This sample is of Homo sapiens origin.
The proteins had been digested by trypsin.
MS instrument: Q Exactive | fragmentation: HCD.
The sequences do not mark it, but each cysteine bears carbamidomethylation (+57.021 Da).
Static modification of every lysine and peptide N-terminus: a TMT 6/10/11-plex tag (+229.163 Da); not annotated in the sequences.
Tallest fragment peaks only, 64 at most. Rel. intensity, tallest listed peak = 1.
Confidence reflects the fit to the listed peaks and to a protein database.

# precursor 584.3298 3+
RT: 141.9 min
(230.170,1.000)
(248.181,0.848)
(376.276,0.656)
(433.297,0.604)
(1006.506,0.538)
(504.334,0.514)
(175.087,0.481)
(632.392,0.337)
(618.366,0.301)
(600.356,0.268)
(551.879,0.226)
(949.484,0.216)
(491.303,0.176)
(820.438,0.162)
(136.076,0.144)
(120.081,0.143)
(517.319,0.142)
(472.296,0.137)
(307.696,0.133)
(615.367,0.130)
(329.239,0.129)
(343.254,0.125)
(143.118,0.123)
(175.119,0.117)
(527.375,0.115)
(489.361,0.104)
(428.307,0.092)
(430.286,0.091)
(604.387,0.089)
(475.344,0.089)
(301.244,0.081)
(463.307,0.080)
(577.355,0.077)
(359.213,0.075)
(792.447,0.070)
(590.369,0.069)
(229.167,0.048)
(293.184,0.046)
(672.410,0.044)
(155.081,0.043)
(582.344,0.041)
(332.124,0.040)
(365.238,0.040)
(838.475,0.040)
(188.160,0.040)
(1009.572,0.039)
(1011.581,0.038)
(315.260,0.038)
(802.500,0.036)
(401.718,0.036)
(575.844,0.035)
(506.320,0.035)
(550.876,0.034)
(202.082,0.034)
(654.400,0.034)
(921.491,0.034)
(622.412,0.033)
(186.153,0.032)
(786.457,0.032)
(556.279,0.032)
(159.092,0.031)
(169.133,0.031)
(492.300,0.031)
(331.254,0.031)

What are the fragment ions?
y1 +K 376.276; y2 +G 433.297; y3 +A 504.334; y4 +Q 632.392; y6 +GI 802.500; b1 +L 343.254; b2 +S 430.286; b3 +S 517.319; b4 +T 618.366; b5 +W[Oxidation] 820.438; b6 +E 949.484; b7 +G 1006.506; y4-NH3 615.367; b4-H2O 600.356; a1 315.260; a4 590.369; a5 792.447; a6 921.491; internal W[Oxidation]E 332.124; immonium W 159.092; whole tag 230.170

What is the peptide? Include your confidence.
LSSTW[Oxidation]EGIQAGK [highly likely, 90%]

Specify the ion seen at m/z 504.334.
The ion y3 gives the peak at m/z 504.334; it corresponds to the last 3 residues (AGK), charge 1+.

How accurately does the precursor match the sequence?
That is an error of +0.5 ppm, since the calculated m/z is 584.3295.

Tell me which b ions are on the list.
b1, b2, b3, b4, b5, b6 and b7.